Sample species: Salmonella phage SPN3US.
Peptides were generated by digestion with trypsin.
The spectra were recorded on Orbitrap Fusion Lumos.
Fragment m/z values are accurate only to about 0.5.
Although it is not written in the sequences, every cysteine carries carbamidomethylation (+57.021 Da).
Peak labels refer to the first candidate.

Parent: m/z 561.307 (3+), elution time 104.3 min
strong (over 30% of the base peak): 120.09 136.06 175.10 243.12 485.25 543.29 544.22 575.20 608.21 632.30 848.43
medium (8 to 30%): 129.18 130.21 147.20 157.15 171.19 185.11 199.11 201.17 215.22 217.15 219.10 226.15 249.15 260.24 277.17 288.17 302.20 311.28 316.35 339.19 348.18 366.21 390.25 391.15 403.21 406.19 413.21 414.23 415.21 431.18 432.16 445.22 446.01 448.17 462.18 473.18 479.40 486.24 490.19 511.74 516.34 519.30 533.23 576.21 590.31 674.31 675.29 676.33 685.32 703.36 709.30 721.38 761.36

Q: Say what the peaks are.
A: 147.20 is y1 +K, 260.24 is y2 +L, 485.25 is y5 +PGA, 632.30 is y6 +F, 761.36 is y7 +E, 848.43 is y8 +S, 366.21 is b3 +TTY, 608.21 is b5 +LE, 721.38 is b6 +L, 175.10 is a2, 243.12 is y5²⁺ or y2-NH3, 590.31 is b10-H2O²⁺ or b5-H2O, 120.09 is imm. F, 136.06 is imm. Y, 486.24 is y5 13C

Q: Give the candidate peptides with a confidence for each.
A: TTYLELLSEFPGALK 0.99

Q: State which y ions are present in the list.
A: y1, y2, y5, y6, y7 and y8.